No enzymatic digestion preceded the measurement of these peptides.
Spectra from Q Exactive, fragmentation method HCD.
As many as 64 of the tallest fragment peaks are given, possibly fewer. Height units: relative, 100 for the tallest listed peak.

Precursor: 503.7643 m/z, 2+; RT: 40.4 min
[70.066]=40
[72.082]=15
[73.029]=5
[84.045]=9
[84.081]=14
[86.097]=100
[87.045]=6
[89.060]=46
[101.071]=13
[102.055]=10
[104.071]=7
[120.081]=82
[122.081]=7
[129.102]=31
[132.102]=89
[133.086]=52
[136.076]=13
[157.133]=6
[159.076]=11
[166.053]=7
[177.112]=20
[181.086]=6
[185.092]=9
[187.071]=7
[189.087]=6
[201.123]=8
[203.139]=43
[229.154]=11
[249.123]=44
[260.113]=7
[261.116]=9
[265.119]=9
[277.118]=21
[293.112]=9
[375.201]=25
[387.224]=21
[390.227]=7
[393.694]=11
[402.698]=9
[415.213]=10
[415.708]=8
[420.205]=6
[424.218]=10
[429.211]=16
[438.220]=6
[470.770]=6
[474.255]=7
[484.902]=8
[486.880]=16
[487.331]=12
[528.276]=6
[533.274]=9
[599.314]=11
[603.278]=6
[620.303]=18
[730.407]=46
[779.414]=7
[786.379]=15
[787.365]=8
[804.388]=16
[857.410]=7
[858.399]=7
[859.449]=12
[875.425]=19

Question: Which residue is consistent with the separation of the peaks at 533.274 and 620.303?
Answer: Here the gap is 87.029, a match for serine (S) with its residue mass of 87.032.

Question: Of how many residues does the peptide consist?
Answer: Peptide length = 9 residues.

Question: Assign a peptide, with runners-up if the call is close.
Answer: FEKQSPSAL
Certainty: secure, 99%

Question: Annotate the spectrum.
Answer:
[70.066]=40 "immonium P"
[72.082]=15 "?"
[73.029]=5 "?"
[84.045]=9 "immonium E-H2O"
[84.081]=14 "immonium K-NH3"
[86.097]=100 "immonium L/I"
[87.045]=6 "?"
[89.060]=46 "?"
[101.071]=13 "immonium Q"
[102.055]=10 "immonium E"
[104.071]=7 "?"
[120.081]=82 "immonium F"
[122.081]=7 "?"
[129.102]=31 "?"
[132.102]=89 "y1"
[133.086]=52 "?"
[136.076]=13 "?"
[157.133]=6 "?"
[159.076]=11 "internal SA"
[166.053]=7 "?"
[177.112]=20 "?"
[181.086]=6 "?"
[185.092]=9 "internal SP"
[187.071]=7 "?"
[189.087]=6 "?"
[201.123]=8 "?"
[203.139]=43 "y2"
[229.154]=11 "?"
[249.123]=44 "a2"
[260.113]=7 "?"
[261.116]=9 "?"
[265.119]=9 "?"
[277.118]=21 "b2"
[293.112]=9 "?"
[375.201]=25 "?"
[387.224]=21 "y4"
[390.227]=7 "?"
[393.694]=11 "b7-H2O²⁺"
[402.698]=9 "b7²⁺"
[415.213]=10 "?"
[415.708]=8 "?"
[420.205]=6 "?"
[424.218]=10 "?"
[429.211]=16 "b8-H2O²⁺"
[438.220]=6 "b8²⁺"
[470.770]=6 "?"
[474.255]=7 "y5"
[484.902]=8 "?"
[486.880]=16 "?"
[487.331]=12 "?"
[528.276]=6 "?"
[533.274]=9 "b4"
[599.314]=11 "?"
[603.278]=6 "b5-NH3"
[620.303]=18 "b5"
[730.407]=46 "y7"
[779.414]=7 "?"
[786.379]=15 "b7-H2O"
[787.365]=8 "b7-NH3"
[804.388]=16 "b7"
[857.410]=7 "b8-H2O"
[858.399]=7 "b8-NH3"
[859.449]=12 "y8"
[875.425]=19 "b8"